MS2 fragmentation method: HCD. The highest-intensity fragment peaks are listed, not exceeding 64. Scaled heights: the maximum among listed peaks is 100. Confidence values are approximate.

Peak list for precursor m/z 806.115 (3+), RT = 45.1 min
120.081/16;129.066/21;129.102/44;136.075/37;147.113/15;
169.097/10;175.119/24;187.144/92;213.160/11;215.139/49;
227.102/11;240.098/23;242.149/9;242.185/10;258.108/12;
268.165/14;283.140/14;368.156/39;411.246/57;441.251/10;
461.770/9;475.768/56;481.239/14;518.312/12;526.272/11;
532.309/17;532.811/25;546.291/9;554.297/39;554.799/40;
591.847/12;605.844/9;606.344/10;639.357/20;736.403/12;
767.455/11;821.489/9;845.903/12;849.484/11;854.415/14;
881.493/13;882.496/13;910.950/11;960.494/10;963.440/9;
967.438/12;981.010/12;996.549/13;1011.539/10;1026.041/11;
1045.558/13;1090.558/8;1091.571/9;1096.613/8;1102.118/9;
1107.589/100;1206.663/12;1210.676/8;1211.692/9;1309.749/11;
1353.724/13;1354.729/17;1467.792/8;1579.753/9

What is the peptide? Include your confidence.
1. TIIKDIHELFVPENKLDHVR [high, 99%]

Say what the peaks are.
175.12 (y(1)) | 411.25 (y(3)) | 526.27 (y(4)) | 639.36 (y(5)) | 767.46 (y(6)) | 881.49 (y(7)) | 441.25 (y(7) 2+) | 1107.59 (y(9)) | 554.30 (y(9) 2+) | 1206.66 (y(10)) | 1353.72 (y(11)) | 981.01 (y(16) 2+) | 215.14 (b(2)) | 821.49 (b(7)) | 475.77 (b(8) 2+) | 532.31 (b(9) 2+) | 1210.68 (b(10)) | 605.84 (b(10) 2+) | 1309.75 (b(11)) | 1090.56 (y(9)-NH3) | 187.14 (a(2)) | 227.10 (internal-PE) | 242.19 (internal-IK) | 120.08 (imm. F) | 554.80 (y(9) 2+ isotope) | 606.34 (b(10) 2+ isotope) | 882.50 (y(7) isotope) | 1091.57 (y(9)-NH3 isotope) | 1354.73 (y(11) isotope)